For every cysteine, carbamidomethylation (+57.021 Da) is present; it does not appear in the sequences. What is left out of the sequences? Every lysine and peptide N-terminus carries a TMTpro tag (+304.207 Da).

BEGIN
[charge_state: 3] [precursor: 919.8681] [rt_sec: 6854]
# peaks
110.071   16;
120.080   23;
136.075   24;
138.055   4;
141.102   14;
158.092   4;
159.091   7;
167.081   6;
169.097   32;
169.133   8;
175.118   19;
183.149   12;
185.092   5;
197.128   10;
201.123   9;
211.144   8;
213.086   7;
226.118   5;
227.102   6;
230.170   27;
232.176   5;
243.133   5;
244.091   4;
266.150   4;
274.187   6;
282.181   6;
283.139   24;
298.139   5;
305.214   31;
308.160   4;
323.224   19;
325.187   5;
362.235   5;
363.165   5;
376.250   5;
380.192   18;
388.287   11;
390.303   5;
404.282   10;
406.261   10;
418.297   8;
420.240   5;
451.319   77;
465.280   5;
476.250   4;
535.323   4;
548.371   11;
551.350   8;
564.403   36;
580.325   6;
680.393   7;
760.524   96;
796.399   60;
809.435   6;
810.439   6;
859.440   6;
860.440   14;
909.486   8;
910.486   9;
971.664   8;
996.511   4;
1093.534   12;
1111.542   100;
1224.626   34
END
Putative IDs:
* TSSTDLSDIPALPANPIPVIK, 99%
Modifications: only the fixed ones | Monoisotopic mass: 2756.5821 Da | Precursor error: +0.1 ppm | Share of listed intensity explained: 65% | Protein: Poly(A) polymerase alpha (Papola, Q61183) | Residues: 710-730
Peak assignments: int(PA-CO) = 141.102, int(PA) = 169.097, int(PV-CO) = 169.133, int(IP-CO) = 183.149, int(PV) = 197.128, int(LS) = 201.123, int(IP) = 211.144, int(IPA) = 282.181, int(PAN) = 283.139, whole tag = 305.214, int(NPI) = 325.187, int(PANP) = 380.192, b1 = 406.261, y1 = 451.319, y2 = 564.403, b3 = 580.325, y4 = 760.524, b5 = 796.399, b6 = 909.486, b6 iso1 = 910.486, b7 = 996.511, b8-H2O = 1093.534, b8 = 1111.542, b9 = 1224.626

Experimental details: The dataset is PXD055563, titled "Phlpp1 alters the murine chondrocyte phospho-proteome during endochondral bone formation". Organism of origin: Mus musculus. Experimental condition: material: chondrocytes; extract: total protein (unenriched); fraction: 09. Digestion enzyme: trypsin. MS used: Orbitrap Fusion Lumos.